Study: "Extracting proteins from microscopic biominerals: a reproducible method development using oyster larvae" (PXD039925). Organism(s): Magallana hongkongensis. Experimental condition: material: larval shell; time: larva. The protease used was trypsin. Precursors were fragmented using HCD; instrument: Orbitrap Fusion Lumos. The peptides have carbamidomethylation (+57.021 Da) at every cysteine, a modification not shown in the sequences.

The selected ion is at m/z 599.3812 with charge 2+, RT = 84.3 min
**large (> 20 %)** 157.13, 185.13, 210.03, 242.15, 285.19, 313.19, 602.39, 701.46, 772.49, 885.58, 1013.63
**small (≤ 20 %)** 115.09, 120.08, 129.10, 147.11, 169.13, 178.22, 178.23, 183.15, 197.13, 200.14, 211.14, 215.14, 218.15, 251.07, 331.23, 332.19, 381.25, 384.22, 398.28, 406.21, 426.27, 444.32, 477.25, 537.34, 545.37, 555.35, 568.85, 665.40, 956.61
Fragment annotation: 147.11: y1; 218.15: y2; 331.23: y3; 444.32: y4; 545.37: y5; 602.39: y6; 701.46: y7; 772.49: y8; 885.58: y9; 956.61: y10; 1013.63: y11; 185.13: b2; 242.15: b3; 313.19: b4; 426.27: b5; 129.10: y1-H2O; 200.14: y2-H2O; 555.35: y12-NH3²⁺; 157.13: a2; 285.19: a4; 398.28: a5; 197.13: int. TL-H2O; 215.14: int. TL
Candidate sequences:
1) AIGALAVGTLLAK (confident)
Mods: none
Chemical formula: C55H100N14O15
Matched intensity: 81%
Backbone bonds with an ion: 11 of 12
Measured neutral mass: 1196.748 Da
Order not shown by the fragments: A1-I2